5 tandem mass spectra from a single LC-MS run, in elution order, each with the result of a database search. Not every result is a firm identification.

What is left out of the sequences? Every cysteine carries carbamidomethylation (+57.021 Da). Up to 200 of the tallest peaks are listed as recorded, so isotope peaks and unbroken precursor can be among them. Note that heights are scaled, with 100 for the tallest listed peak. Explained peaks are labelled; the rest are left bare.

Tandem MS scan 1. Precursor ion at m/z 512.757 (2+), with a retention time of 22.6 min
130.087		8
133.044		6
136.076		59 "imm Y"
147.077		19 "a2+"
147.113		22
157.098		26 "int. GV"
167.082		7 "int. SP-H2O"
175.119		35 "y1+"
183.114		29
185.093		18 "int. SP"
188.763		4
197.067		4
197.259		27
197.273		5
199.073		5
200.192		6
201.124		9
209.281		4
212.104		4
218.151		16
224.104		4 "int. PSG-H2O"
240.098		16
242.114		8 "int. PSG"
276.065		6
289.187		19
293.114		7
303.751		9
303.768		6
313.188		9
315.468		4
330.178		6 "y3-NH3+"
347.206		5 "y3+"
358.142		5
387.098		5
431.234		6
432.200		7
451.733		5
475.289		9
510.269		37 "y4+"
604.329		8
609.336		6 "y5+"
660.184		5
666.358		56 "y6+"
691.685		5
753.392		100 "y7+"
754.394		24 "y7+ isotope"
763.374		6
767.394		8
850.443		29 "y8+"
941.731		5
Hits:
1) SSPSGVYATR - confident
Calculated monoisotopic mass: 1023.4985 Da
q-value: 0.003

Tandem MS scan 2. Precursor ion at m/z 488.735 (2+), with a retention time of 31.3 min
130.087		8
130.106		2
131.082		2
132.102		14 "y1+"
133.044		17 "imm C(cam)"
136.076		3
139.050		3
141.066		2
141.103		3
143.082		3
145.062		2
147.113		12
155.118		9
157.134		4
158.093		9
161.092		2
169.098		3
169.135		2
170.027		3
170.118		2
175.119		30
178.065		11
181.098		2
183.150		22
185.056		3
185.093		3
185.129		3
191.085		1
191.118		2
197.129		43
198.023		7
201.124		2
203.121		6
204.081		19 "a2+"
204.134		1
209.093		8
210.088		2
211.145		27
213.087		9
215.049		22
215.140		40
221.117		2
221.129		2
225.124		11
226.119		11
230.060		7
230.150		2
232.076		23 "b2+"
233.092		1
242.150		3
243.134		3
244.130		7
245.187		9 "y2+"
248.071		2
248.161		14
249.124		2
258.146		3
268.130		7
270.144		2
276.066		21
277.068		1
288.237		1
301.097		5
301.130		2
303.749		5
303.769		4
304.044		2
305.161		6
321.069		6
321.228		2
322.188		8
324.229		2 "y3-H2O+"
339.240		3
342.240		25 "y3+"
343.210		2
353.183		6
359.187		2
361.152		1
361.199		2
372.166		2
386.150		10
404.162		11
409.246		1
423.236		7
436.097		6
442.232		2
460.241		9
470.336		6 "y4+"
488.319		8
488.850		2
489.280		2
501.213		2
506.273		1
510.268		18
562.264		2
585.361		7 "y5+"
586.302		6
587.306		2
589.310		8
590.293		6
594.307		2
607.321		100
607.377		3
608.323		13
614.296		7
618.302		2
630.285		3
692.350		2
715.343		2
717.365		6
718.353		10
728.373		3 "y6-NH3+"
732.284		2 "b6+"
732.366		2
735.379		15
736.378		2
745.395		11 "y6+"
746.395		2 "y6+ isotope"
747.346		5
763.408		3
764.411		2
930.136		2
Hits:
1) ACCDKPLL - probable
Calculated monoisotopic mass: 975.4518 Da
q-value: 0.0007

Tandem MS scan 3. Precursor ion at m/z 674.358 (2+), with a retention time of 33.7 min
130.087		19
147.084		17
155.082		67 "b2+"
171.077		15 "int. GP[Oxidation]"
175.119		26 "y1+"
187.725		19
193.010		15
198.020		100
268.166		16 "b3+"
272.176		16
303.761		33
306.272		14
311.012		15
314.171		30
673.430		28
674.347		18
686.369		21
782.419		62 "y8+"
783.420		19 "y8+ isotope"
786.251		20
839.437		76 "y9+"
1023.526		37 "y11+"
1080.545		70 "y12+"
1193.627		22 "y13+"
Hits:
1) GPLGP[Oxidation]AGPP[Oxidation]GGP[Oxidation]GLR - unlikely

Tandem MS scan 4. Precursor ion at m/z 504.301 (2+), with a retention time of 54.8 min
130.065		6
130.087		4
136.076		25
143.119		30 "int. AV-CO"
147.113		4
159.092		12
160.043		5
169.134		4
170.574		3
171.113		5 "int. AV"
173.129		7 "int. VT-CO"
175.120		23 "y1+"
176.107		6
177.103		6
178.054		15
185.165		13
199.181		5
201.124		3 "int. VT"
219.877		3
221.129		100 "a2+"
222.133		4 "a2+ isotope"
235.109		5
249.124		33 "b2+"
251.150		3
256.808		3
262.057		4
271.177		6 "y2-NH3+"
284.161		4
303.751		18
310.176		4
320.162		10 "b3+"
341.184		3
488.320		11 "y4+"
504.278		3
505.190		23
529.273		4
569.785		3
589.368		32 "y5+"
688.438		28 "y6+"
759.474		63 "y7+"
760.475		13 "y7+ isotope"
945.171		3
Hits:
1) TFAVTSLLR - confident
Calculated monoisotopic mass: 1006.5811 Da
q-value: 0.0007

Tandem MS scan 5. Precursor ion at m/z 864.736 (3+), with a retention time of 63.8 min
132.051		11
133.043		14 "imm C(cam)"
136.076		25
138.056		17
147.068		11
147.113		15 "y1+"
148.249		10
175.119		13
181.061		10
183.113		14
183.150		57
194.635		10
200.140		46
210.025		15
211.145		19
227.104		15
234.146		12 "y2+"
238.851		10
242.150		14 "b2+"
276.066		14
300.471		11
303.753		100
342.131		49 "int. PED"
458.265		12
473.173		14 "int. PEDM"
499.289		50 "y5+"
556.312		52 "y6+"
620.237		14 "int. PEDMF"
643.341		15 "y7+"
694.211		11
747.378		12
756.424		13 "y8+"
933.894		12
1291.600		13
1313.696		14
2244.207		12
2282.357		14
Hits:
1) IQPEDMFVCDINEQDLSGPPASK as its M+2 isotope - probable
Calculated monoisotopic mass: 2589.1727 Da
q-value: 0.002

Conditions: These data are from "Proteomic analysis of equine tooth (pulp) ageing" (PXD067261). Sample from Equus caballus. Proteins were subjected to digestion with trypsin. Run on Q Exactive HF.